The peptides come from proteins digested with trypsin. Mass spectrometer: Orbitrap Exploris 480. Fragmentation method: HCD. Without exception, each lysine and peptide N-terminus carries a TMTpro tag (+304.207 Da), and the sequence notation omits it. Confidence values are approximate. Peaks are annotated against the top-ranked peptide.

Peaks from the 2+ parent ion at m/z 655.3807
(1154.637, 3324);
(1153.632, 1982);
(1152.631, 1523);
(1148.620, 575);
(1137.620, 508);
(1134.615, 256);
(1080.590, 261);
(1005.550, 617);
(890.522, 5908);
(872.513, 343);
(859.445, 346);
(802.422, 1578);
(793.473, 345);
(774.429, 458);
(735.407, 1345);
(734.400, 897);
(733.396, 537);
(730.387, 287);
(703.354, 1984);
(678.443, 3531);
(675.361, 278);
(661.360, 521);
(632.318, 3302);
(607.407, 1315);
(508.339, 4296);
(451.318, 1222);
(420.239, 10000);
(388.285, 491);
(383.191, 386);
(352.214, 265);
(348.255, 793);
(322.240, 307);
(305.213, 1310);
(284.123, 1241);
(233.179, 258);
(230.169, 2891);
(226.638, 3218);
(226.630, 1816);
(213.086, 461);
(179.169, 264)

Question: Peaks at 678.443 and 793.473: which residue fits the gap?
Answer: The distance between the peaks is 115.030, which fits the residue mass of aspartate (D), 115.027.

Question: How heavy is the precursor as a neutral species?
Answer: 1308.747 Da, from (m/z − 1.00728) × 2.

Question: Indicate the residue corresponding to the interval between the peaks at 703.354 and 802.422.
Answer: A gap of 99.068 fits valine (V), residue mass 99.068.

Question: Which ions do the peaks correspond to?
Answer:
y1 451.318
y2 508.339
y3 607.407
y4 678.443
y5 793.473
y6 890.522
b1 420.239
b3 632.318
b4 703.354
b5 802.422
b6 859.445
y6-H2O 872.513
a4 675.361
a5 774.429
int PD 213.086
int PDA 284.123
int PDAV 383.191
whole tag 305.213

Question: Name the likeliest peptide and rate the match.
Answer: DPDAVGK
Probability correct: 0.99
Runners-up: none

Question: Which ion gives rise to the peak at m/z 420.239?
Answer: The peak at m/z 420.239 comes from b1, that is, the first residue (D), charge 1+.

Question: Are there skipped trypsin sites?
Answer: It has none.